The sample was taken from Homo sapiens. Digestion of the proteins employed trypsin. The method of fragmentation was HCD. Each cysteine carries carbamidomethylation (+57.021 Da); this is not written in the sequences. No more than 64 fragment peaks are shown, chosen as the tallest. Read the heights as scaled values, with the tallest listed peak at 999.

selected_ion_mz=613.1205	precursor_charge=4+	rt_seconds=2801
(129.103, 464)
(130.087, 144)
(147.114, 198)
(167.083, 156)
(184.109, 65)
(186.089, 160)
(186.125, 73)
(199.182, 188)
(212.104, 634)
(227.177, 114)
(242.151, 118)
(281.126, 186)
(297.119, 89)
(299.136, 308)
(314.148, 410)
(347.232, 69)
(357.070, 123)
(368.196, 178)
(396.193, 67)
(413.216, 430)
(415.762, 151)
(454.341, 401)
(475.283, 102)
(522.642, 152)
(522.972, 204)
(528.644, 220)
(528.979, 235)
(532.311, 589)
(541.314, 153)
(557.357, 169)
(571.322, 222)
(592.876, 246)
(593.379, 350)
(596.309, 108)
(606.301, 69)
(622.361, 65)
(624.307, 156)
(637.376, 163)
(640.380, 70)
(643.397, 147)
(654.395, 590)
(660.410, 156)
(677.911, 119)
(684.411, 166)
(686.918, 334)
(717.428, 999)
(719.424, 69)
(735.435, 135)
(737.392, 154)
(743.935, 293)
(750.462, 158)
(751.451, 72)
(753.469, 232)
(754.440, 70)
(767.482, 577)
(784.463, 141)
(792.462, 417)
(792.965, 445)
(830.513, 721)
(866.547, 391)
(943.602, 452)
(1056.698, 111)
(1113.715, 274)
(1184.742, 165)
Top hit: ANQVKIIVPNSTAGLIIGKGGATVK
Probability: 0.99
Close rivals: none
Mods: none | Formula: C109H193N31O32 | Calculated monoisotopic mass: 2448.4428 Da | From protein: RNA-binding protein Nova-1 (NOVA1, P51513) | Precursor neutral mass: 2448.453 Da
Ions assigned:
ion	m/z
y(1)-H2O	129.10
y(1)-NH3	130.09
y(1)	147.11
PN-CO internal	184.11
b(2)	186.09
GK internal	186.13
II-CO internal	199.18
PN internal	212.10
II internal	227.18
AGL internal	242.15
PNS-H2O internal	281.13
b(3)-NH3	297.12
PNS internal	299.14
b(3)	314.15
y(3)	347.23
b(4)-NH3	396.19
b(4)	413.22
y(9)²⁺	415.76
VKII internal	454.34
y(5)	475.28
y(17)³⁺	528.64
y(17)³⁺+i	528.98
y(6)	532.31
b(5)	541.31
y(12)²⁺	557.36
y(13)²⁺	592.88
y(13)²⁺+i	593.38
b(6)-NH3	637.38
y(14)²⁺	643.40
b(6)	654.40
y(7)	660.41
y(15)-H2O²⁺	677.91
y(15)²⁺	686.92
y(8)	717.43
b(23)³⁺	735.44
y(16)²⁺	743.94
b(7)-NH3	750.46
b(7)	767.48
y(17)²⁺	792.46
y(17)²⁺+i	792.97
y(9)	830.51
b(8)	866.55
y(10)	943.60
y(11)	1056.70
y(12)	1113.72
y(13)	1184.74